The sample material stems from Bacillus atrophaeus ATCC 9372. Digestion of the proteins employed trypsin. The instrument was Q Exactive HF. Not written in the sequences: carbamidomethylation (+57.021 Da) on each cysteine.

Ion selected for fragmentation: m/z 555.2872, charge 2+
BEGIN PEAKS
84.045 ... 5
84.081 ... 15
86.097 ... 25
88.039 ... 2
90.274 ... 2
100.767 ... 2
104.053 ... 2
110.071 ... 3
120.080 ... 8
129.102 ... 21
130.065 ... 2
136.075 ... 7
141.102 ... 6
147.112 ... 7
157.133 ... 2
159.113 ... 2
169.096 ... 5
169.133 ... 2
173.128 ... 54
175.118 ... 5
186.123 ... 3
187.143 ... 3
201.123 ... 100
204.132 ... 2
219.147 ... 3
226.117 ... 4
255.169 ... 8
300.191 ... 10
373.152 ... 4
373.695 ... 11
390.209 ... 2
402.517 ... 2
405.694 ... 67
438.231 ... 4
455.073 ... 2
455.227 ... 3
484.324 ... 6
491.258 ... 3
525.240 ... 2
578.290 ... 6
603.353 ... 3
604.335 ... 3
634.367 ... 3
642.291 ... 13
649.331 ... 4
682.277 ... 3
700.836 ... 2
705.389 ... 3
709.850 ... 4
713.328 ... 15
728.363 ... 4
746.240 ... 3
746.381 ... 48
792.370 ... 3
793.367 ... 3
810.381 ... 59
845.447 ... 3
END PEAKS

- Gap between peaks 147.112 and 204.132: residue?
  The two peaks differ by 57.020; this matches glycine (G), residue mass 57.021.

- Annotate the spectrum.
  immonium K-NH3: 84.081
immonium L/I: 86.097
immonium M: 104.053
immonium F: 120.080
y1-H2O: 129.102
int(PA-CO): 141.102
y1: 147.112
int(PA): 169.096
a2: 173.128
y2-H2O: 186.123
b2: 201.123
y2: 204.132
int(PAG): 226.117
b3: 300.191
int(PAGM[+15.9949]): 373.152
y8-CH4SO^2: 373.695
y8^2: 405.694
y4: 438.231
y9^2: 455.227
y6-CH4SO: 578.290
y6: 642.291
y7-CH4SO: 649.331
y7: 713.328
y8-CH4SO: 746.381
y8-H2O: 792.370
y8: 810.381
y9-CH4SO: 845.447

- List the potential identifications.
  SLVPAGM[+15.9949]SFGK
ID confidence: almost certain, 99%
Competing matches: n/a

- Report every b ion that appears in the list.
  b2 and b3.

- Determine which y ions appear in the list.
  y1, y2, y4, y6, y7, y8 and y9.